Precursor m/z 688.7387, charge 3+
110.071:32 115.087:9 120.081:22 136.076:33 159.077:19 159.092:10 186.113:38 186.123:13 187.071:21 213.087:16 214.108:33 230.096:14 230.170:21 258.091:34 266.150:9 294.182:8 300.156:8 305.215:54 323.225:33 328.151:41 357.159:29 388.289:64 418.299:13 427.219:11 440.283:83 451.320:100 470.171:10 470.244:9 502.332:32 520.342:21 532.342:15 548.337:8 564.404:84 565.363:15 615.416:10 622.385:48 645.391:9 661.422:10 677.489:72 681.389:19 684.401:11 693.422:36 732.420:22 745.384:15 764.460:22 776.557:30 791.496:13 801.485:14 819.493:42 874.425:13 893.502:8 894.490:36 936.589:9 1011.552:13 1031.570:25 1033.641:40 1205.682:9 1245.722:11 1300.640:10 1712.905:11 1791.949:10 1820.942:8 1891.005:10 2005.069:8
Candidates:
* DALSK[+304.2071]PDPC[+57.0215]VILK[+304.2071], 0.99
Explained intensity: 40%
Cleavages seen: 9 of 12
Peak labels: a2 (159.08); b2 (187.07); b3 (300.16); intact tag (305.22); internal-PC[+57.0215]V (357.16); y1 (451.32); internal-PDPC[+57.0215] (470.17); internal-PC[+57.0215]VI (470.24); y2 (564.40); internal-K[+304.2071]PD (645.39); y3 (677.49); internal-SK[+304.2071]PD (732.42); y4 (776.56); a5 (791.50); b5-H2O (801.49); b5 (819.49); y5 (936.59); b7 (1031.57); y6 (1033.64); y8 (1245.72)

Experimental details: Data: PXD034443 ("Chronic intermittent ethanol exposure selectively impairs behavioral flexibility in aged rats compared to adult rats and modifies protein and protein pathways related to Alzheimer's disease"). Source species: Rattus norvegicus. Protein digestion was performed with trypsin. Spectra from Q Exactive HF.